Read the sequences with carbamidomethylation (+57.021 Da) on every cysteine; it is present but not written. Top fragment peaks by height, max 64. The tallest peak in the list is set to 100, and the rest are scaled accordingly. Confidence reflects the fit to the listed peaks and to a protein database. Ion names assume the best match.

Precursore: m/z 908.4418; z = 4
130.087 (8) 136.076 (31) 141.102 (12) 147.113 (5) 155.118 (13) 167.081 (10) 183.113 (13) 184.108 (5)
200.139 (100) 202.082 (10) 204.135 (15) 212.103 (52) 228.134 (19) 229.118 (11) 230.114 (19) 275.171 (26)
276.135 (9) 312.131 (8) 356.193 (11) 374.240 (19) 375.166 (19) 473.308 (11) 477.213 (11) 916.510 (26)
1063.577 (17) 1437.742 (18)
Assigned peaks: 200.139 -> a2+; 212.103 -> internal PN; 136.076 -> imm Y; 275.171 -> y3+; 916.510 -> y10+; 230.114 -> internal TQ; 228.134 -> b2+; 374.240 -> y4+; 375.166 -> internal NYP; 1437.742 -> y14+; 1063.577 -> y11+; 204.135 -> y2+; 473.308 -> y5+; 356.193 -> b3+; 202.082 -> internal NS; 276.135 -> internal QF; 130.087 -> y1-NH3+; 184.108 -> internal PN-CO; 147.113 -> y1+
Top candidate: NIQFNYPHTSVTDVTQNSFPNYFGGSEIVVAGK
Assignment confidence: 90%
Chemical formula: C164H240N42O52
Theoretical neutral mass: 3629.7427 Da
Matched intensity: 84%
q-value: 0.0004
Source protein: Inter-alpha-trypsin inhibitor heavy chain 2 (ITIH2, F7DAF6)
Residues: 500-532
Organism: Equus caballus
Order not fixed by the main ion series: N1-I2, F4-F19, P20-Y22, G24-I28

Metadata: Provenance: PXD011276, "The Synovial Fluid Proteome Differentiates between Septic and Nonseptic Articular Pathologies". Organism(s): Equus caballus. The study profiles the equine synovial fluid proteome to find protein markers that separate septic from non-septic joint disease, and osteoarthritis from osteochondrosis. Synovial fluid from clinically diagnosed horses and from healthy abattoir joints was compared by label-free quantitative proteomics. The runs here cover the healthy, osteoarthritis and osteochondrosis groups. Recorded for this sample: material: synovial fluid; health: healthy; collection: post mortem, abattoir; extract: ProteoMiner low-abundance protein enrichment, on-bead tryptic digest. The enzyme used for digestion was trypsin. Note that the instrument was Q Exactive.